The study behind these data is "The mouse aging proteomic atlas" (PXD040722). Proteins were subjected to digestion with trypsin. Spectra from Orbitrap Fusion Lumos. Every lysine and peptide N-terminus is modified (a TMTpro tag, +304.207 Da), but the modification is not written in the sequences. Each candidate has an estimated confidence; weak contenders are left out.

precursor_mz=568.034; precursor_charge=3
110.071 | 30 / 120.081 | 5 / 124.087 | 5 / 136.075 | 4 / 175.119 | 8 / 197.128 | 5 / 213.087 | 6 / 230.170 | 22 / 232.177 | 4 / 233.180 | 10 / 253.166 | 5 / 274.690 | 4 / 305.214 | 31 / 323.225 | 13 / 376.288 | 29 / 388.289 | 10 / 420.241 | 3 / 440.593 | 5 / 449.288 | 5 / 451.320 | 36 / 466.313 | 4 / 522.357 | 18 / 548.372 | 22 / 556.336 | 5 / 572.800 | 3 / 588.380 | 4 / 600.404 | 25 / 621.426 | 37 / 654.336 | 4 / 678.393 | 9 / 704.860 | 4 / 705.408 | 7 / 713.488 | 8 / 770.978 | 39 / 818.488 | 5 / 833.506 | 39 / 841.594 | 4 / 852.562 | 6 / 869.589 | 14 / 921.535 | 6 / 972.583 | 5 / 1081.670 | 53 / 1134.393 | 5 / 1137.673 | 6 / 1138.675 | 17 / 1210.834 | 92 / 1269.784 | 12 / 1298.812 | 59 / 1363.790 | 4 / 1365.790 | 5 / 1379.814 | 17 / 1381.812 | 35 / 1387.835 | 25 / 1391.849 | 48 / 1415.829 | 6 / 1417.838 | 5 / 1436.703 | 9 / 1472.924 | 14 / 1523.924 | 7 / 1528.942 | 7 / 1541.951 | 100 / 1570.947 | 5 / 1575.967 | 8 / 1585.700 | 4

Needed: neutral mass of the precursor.
That works out to 1701.080 Da: (m/z − 1.00728) × 3.

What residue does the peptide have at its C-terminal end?
Lysine, i.e. K.

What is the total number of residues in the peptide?
10 amino acid residues.

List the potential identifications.
#1 VPVIRPDVAK (99%)

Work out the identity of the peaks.
253.166	y2-NH3^2+
305.214	cleaved tag
376.288	a1
451.320	y1
466.313	int(PVIR)
522.357	y2
600.404	b3
621.426	y3
678.393	int(PVIRPD)
713.488	b4
833.506	y5
841.594	a5
852.562	b5-NH3
869.589	b5
972.583	y6-NH3
1081.670	b7
1298.812	y9